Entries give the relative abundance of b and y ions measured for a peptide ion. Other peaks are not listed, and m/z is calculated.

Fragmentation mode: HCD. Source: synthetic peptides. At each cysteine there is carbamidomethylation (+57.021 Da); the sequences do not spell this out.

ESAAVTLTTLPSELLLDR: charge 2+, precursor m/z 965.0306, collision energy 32
175.1190 11 y1
217.0819 1 b2
288.1190 13 b3
290.1459 4 y2
359.1561 21 b4
403.2299 5 y3
458.2245 7 b5
516.3140 3 y4
559.2722 6 b6
629.3981 6 y5
672.3563 5 b7
758.4407 1 y6
773.4039 2 b8
845.4727 3 y7
942.5255 100 y8
1055.6095 28 y9
1156.6572 39 y10
1257.7048 63 y11
1370.7889 24 y12
1471.8367 53 y13
1570.9050 9 y14
1641.9421 1 y15

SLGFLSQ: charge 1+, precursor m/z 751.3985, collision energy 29
147.0764 12 y1
201.1234 12 b2
234.1084 44 y2
258.1448 17 b3
347.1925 50 y3
405.2133 100 b4
518.2973 64 b5
551.2824 22 y5
605.3293 27 b6

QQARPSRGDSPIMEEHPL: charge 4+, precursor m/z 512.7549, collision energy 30
229.1547 45 y2
257.1244 2 b2
361.8478 6 b10^3
366.2136 6 y3
378.1733 6 y6^2
394.1988 7 b11^3
441.2386 2 b8^2
495.2562 12 y4
498.7521 20 b9^2
542.2681 100 b10^2
590.7945 8 b11^2
607.2883 3 b16^3
624.2988 24 y5
640.6512 3 y17^3
647.3365 46 b12^2
712.8568 8 b13^2
755.3392 58 y6
777.3781 3 b14^2
841.8994 6 b15^2
868.4233 3 y7

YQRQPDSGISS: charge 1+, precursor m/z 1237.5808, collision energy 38
292.1292 49 b2
448.2303 100 b3
576.2889 23 b4
662.2991 14 y7
788.3686 90 b6
932.4221 6 b8
946.4589 6 y9
1132.5382 6 b10

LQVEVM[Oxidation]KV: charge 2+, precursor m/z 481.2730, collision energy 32
118.0863 3 y1
242.1499 100 b2
246.1812 35 y2
341.2183 7 b3
393.2166 41 y3
424.7310 3 y7^2
470.2609 3 b4
492.2850 32 y4
621.3276 38 y5
720.3961 92 y6
848.4546 12 y7

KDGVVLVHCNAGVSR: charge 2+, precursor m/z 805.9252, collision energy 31
175.1190 11 y1
244.1292 18 b2
262.1510 4 y2
400.2191 10 b4
418.2408 5 y4
450.7089 5 y8^2
499.2875 20 b5
556.7851 3 y10^2
603.3209 10 y6
606.3193 5 y11^2
612.3715 18 b6
684.3643 31 y13^2
711.4399 25 b7
741.8777 18 y14^2
763.3516 48 y7
848.4988 12 b8
900.4105 100 y8
999.4789 65 y9
1112.5630 44 y10
1211.6313 27 y11

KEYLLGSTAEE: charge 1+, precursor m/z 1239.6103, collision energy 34
148.0604 3 y1
258.1448 48 b2
277.1030 6 y2
348.1401 6 y3
421.2082 39 b3
449.1878 5 y4
534.2922 75 b4
536.2198 3 y5
593.2413 5 y6
647.3763 100 b5
704.3978 34 b6
706.3254 21 y7
791.4298 35 b7
819.4094 6 y8
892.4775 24 b8
963.5146 25 b9
982.4728 5 y9
1092.5571 26 b10

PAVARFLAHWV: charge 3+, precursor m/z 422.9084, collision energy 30
118.0863 4 y1
169.0972 24 b2
248.1555 2 b5^2
268.1656 4 b3
304.1656 36 y2
321.6897 1 b6^2
339.2027 1 b4
378.2318 9 b7^2
413.7503 15 b8^2
441.2245 8 y3
482.2798 31 b9^2
495.3038 2 b5
500.2798 18 y8^2
512.2616 3 y4
549.8140 24 y9^2
585.3326 52 y10^2
625.3456 3 y5
642.3722 3 b6
755.4563 10 b7
826.4934 100 b8
963.5523 4 b9
999.5523 2 y8

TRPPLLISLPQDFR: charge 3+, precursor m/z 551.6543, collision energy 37
175.1190 10 y1
226.6344 2 b4^2
258.1561 8 b2
283.1765 1 b5^2
322.1874 60 y2
331.6665 22 y5^2
339.7185 7 b6^2
355.2088 3 b3
388.2085 1 y6^2
396.2605 3 b7^2
437.2143 7 y3
439.7766 3 b8^2
496.3186 1 b9^2
565.2729 7 y4
565.3456 37 b5
662.3256 100 y5
678.4297 67 b6
775.4097 7 y6
791.5138 7 b7
862.4418 29 y7
878.5458 14 b8
975.5258 5 y8
991.6299 3 b9
1088.6099 1 y9

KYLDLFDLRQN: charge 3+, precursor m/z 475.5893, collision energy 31
133.0608 7 y1
261.1194 4 y2
265.6559 1 y4^2
292.1656 4 b2
396.7036 2 y6^2
405.2496 13 b3
417.2205 24 y3
520.2766 37 b4
530.3045 61 y4
582.8242 2 b9^2
633.3607 62 b5
645.3315 100 y5
780.4291 4 b6
792.3999 15 y6
895.4560 10 b7

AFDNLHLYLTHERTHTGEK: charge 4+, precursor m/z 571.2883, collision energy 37
147.1128 48 y1
219.1128 12 b2
333.1768 27 y3
434.2245 28 y4
571.2834 100 y5
571.2899 100 b14^3
598.2944 13 y10^2
654.8364 7 y11^2
688.6801 8 y17^3
727.8568 7 b12^2
736.3680 19 y12^2
792.9101 25 y13^2
828.4323 9 y7
861.4395 15 y14^2
957.4749 9 y8

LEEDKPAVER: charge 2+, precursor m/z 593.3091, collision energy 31
175.1190 10 y1
243.1339 38 b2
286.1635 1 y5^2
304.1616 4 y2
350.2110 7 y6^2
372.1765 6 b3
403.2299 2 y3
407.7245 4 y7^2
472.2458 18 y8^2
474.2671 4 y4
487.2035 9 b4
536.7671 30 y9^2
571.3198 100 y5
615.2985 2 b5
699.4148 23 y6
712.3512 1 b6
783.3883 1 b7
814.4418 19 y7
882.4567 1 b8
943.4843 30 y8
1011.4993 2 b9
1072.5270 5 y9

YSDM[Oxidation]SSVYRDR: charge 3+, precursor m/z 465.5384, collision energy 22
175.1190 2 y1
251.1026 11 b2
305.1588 1 y4^2
354.6930 1 y5^2
366.1296 1 b3
398.2090 1 y6^2
441.7250 5 y7^2
513.1650 1 b4
515.2427 10 y8^2
572.7562 65 y9^2
610.7480 1 b10^2
616.2722 100 y10^2